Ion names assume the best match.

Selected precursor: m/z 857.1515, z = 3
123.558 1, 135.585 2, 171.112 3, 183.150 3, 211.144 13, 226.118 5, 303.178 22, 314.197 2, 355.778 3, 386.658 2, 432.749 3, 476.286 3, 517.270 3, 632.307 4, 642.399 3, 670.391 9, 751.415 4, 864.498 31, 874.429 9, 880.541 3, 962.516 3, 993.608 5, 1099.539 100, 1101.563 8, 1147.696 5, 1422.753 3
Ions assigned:
303.178  y2 +QR
517.270  y4 +VD
632.307  y5 +D
874.429  y7 +LE
1099.539  y9 +PQ
1422.753  y12 +PLI
171.112  b2 +GI
1147.696  b12
183.150  internal LP-CO
211.144  internal LP
226.118  internal PQ
476.286  internal PPPAL
What it could be:
1) GILPPPPPPPALPLIPQLEDVDQR (0.90)
PTMs: none; Mass error: +0.4 ppm; Backbone bonds with an ion: 7 of 23; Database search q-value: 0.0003; Observed mass: 2568.433 Da; Order taken from the database: G1-I2, L3-L12, P13-I15, P16-Q17, L18-E19, V21-D22, Q23-R24

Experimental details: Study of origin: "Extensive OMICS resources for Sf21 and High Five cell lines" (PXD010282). Species in the dataset: Spodoptera frugiperda and Trichoplusia ni. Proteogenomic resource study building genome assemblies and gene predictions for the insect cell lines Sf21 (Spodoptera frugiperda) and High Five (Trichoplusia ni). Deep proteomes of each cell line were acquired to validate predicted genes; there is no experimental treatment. Experimental condition: strain: High Five; material: cells; extract: tryptic peptides, high pH reversed-phase prefractionated; method: MaxQuant Andromeda peak list, HCD FTMS. Proteolysis: trypsin. The peak lists were processed by MaxQuant, which moves fragments of known charge to their 1+ m/z.